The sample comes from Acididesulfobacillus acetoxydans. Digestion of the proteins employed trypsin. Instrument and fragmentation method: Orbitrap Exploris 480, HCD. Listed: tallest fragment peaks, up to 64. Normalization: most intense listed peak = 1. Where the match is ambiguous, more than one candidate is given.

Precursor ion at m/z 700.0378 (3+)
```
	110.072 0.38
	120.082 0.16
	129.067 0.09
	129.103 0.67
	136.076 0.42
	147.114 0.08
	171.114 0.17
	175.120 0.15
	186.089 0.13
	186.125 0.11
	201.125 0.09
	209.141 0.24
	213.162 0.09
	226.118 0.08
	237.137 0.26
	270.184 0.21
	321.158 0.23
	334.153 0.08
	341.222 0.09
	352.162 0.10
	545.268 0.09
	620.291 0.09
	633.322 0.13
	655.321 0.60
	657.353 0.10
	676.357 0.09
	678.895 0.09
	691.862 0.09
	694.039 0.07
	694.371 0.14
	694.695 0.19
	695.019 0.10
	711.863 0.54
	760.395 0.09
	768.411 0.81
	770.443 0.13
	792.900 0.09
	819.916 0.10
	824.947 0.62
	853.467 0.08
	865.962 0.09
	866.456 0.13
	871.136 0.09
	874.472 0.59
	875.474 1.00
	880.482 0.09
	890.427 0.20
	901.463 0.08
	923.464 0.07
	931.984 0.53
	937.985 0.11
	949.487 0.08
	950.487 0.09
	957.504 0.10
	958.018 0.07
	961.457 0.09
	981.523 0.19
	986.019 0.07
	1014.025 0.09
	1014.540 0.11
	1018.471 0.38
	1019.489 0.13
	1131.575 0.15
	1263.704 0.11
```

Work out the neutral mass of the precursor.
In daltons, 2097.092, from (m/z − 1.00728) × 3.

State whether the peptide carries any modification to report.
No modification to report.

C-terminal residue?
R = arginine.

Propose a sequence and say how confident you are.
AGGYTLLLPKEDRNYMTR (secure)

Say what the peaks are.
m/z 129.067: b2
m/z 136.076: imm Y
m/z 175.120: y1
m/z 186.089: b3
m/z 334.153: y5-NH3(2+)
m/z 545.268: b6-H2O
m/z 655.321: y10(2+)
m/z 676.357: b7
m/z 694.039: p-H2O(3+)
m/z 694.371: p-H2O(3+) isotope
m/z 711.863: y11(2+)
m/z 768.411: y12(2+)
m/z 824.947: y13(2+)
m/z 866.456: y14-H2O(2+)
m/z 875.474: y14(2+)
m/z 1014.025: y17(2+)

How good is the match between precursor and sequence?
The expected m/z is 700.0298, making the error +11.4 ppm.

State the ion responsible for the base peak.
m/z 875.474 is due to y14(2+), that is, the last 14 residues (TLLLPKEDRNYMTR), charge 2+.

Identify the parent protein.
ATP-dependent zinc metalloprotease FtsH (ftsH, A0A8S0W6J9), residues 447 to 464.